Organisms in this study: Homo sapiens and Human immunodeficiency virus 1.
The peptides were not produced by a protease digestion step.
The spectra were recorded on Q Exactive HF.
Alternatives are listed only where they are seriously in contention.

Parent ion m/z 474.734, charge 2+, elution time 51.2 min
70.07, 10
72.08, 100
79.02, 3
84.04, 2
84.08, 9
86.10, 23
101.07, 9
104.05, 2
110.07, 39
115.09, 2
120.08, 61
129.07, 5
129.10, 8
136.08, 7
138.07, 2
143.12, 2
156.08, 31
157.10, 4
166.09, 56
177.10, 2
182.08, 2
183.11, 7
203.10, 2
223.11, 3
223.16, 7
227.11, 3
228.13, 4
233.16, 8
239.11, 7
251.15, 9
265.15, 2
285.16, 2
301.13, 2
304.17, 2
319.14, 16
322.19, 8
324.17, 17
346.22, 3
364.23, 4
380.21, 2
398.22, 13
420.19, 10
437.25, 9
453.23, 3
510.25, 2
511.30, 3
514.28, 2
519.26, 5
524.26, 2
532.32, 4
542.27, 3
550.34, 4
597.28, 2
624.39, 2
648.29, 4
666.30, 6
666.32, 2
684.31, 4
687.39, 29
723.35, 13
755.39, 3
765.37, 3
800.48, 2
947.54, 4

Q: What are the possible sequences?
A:
1) LAHMGSSVF: secure

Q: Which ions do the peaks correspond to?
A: 166.09 -> y1, 265.15 -> y2, 322.19 -> b3, 453.23 -> b4, 510.25 -> b5, 597.28 -> b6, 684.31 -> b7, 666.30 -> b7-18, 765.37 -> b8-18, 72.08 -> imm V, 86.10 -> imm L/I, 104.05 -> imm M, 110.07 -> imm H, 120.08 -> imm F

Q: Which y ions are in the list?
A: y1 and y2.

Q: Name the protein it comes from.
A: NPC intracellular cholesterol transporter 1 (NPC1, O15118, Homo sapiens), residues 1191 to 1199.

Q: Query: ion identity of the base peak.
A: Assignment for m/z 72.08: imm V, i.e. the immonium ion of valine.

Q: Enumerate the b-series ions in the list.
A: b3, b4, b5, b6 and b7.